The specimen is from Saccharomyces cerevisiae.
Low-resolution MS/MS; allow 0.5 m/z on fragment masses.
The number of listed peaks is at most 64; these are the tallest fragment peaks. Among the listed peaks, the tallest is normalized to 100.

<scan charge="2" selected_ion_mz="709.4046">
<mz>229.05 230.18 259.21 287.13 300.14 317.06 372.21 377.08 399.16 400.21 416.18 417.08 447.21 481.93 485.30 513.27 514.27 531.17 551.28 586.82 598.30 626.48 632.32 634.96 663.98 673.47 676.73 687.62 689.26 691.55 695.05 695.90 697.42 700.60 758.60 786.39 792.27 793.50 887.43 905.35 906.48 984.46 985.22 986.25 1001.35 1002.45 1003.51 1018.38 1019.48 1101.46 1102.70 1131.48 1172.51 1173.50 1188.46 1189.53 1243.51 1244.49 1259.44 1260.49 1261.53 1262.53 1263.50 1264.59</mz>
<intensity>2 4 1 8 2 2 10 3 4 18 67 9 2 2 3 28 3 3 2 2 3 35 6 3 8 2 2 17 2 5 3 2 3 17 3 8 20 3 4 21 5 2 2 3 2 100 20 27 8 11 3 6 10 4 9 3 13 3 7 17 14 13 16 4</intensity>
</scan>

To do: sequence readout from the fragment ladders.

The precursor sits at m/z 709.4046 with charge 2+, so the neutral mass is 1416.795 Da.

y ladder, starting at 19.018 for water plus a proton, read from the C-terminus:
y? 317.06: +298.04 = a gap of unknown composition
y? 416.18: +99.12 = V
y? 531.17: +114.99 = D
y? 632.32: +101.15 = T
y? 792.27: +159.95 = C(+57.02)
y? 905.35: +113.08 = L/I
y? 1018.38: +113.03 = L/I
y? 1131.48: +113.10 = L/I
Interval from the last y ion to the full peptide (MH+): 286.32 = G with the terminal +229.16

The b series goes from the N-terminus, and its starting value is a proton (1.007):
b1 287.13: +286.12 = G with the terminal +229.16
b2 400.21: +113.08 = L/I
b3 513.27: +113.06 = L/I
b4 626.48: +113.21 = L/I
b5 786.39: +159.91 = C(+57.02)
b7 1002.45: +216.06 = possibly D + T, or E + S (order not shown)
b8 1101.46: +99.01 = V
b9 1172.51: +71.05 = A
b10 1243.51: +71.00 = A
Last b ion to MH+ minus water: 156.28 = R

The spectrum is assigned to [TMT6plex]-GILIC[Carbamidomethyl]TDVAAR, calculated mass 1416.796 Da. Caveat: nothing in these steps tells L from I.

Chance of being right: 99%
Assigned peaks:
229.05: y2-17
259.21: a1
287.13: b1
300.14: y3-17
317.06: y3
372.21: a2
399.16: y4-17
400.21: b2
416.18: y4
417.08: y4 iso1
485.30: a3
513.27: b3
531.17: y5
598.30: a4
626.48: b4
632.32: y6
700.60: precursor-18^2
786.39: b5
792.27: y7
905.35: y8
906.48: y8 iso1
984.46: b7-18
1002.45: b7
1003.51: b7 iso1
1018.38: y9
1019.48: y9 iso1
1101.46: b8
1131.48: y10
1172.51: b9
1173.50: b9 iso1
1243.51: b10
1244.49: b10 iso1